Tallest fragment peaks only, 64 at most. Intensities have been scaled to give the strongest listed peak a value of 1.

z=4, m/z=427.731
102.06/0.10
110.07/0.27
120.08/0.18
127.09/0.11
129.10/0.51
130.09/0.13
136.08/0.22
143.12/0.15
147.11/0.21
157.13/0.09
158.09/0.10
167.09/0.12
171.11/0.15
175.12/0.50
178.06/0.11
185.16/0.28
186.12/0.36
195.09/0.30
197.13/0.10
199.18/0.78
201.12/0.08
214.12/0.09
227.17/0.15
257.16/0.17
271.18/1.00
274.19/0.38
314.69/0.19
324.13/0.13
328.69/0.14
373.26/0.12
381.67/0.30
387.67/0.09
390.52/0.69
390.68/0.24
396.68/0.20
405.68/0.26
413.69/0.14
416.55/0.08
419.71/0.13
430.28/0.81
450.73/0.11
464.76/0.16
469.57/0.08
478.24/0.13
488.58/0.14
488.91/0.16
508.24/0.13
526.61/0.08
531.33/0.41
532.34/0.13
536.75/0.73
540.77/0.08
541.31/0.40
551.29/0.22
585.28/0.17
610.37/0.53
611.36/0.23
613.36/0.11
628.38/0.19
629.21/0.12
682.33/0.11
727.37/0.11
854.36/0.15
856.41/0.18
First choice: LIGHEEKDSAPTGVVR - very likely
Bonds covered: 7 of 15
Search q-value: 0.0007
Order not fixed by the main ion series: G3-A10
Peak labels: 102.06 [imm(E)]; 110.07 [imm(H)]; 158.09 [y1-NH3]; 175.12 [y1]; 199.18 [a2]; 227.17 [b2]; 257.16 [y2-NH3]; 274.19 [y2]; 314.69 [y6++]; 324.13 [int(GHE)]; 373.26 [y3]; 430.28 [y4]; 531.33 [y5]; 540.77 [b10++]; 610.37 [y6-H2O]; 628.38 [y6]

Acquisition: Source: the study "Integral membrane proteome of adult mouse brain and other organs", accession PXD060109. The sample was obtained from Mus musculus. Sample conditions: genotype: wild type; material: intestine; extract: integral membrane fraction (carbonate-extracted); time: adult. Peptides were produced with trypsin as the protease.